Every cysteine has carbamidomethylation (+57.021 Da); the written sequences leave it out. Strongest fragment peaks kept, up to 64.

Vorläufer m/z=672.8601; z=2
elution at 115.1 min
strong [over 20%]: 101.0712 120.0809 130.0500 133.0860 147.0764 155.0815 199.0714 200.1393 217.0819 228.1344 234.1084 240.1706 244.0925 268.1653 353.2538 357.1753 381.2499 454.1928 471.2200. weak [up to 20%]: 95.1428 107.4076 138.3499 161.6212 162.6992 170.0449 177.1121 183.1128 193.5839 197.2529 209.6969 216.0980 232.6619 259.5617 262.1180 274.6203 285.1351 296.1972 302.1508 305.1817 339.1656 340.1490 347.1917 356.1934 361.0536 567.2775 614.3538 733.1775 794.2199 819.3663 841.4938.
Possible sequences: {"NLQDLFPGIISQ": "confident, 99%"}
PTMs: none; Error: -2.1 ppm; Explained intensity: 73%; Cleavages seen: 7 of 11; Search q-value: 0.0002; Protein: Nascent polypeptide-associated complex subunit beta-1 (EGD1, Q02642); Protein positions: 98-109; Observed mass: 1343.706 Da; Cleavage: one end was not made by the enzyme
Annotation: 234.1084: y2, 268.1653: int. PGI, 147.0764: y1, 130.0500: y1-NH3, 200.1393: a2, 120.0809: Imm-F, 155.0815: int. PG, 228.1344: b2, 217.0819: y2-NH3, 244.0925: int. QD, 454.1928: b4-NH3, 381.2499: int. PGII, 357.1753: int. LQD, 101.0712: Imm-Q, 471.2200: b4, 356.1934: b3, 216.0980: y2-H2O, 614.3538: y6, 339.1656: b3-NH3, 302.1508: int. FPG, 567.2775: b5-NH3, 347.1917: y3

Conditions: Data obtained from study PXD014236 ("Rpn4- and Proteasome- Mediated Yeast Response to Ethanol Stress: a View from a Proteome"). The sample analysed here came from Saccharomyces cerevisiae. Digestion enzyme: trypsin. What were the spectra measured on? Q Exactive HF.